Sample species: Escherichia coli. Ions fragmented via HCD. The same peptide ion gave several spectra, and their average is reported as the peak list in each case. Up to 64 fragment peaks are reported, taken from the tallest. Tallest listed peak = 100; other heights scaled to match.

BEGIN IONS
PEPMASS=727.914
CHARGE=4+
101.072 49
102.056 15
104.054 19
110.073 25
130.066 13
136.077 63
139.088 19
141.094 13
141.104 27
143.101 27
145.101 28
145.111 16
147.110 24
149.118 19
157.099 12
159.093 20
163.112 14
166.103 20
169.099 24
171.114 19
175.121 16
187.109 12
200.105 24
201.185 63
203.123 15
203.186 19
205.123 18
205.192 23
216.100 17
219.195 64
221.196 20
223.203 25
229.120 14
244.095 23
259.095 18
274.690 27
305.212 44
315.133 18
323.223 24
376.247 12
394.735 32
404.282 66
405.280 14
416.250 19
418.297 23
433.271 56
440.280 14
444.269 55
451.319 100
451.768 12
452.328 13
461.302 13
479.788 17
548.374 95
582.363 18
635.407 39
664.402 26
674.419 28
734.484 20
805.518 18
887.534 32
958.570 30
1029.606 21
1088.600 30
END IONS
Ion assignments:
Imm-Q 101.07
y2^2+ 274.69
cleaved tag 305.21
int(AQD) 315.13
a1 405.28
b1 433.27
y1 451.32
y1 13C 452.33
y2 548.37
y3 635.41
b3 674.42
y4 734.48
y5 805.52
b5 887.53
b6 958.57
b7 1029.61
Rank 1: [+304.2054]-QLQNVAAQDVSAFSQIVAVSPK[+304.2054]
How sure: fairly confident, 90%
Alternative assignments: -
Modifications: an iTRAQ 8-plex tag on the N-terminus and an iTRAQ 8-plex tag on K22; Molecular formula: C115[13C]14H214N34[15N]2O39; Monoisotopic mass: 2907.6279 Da; Intensity explained: 34%; Bonds covered: 10 of 21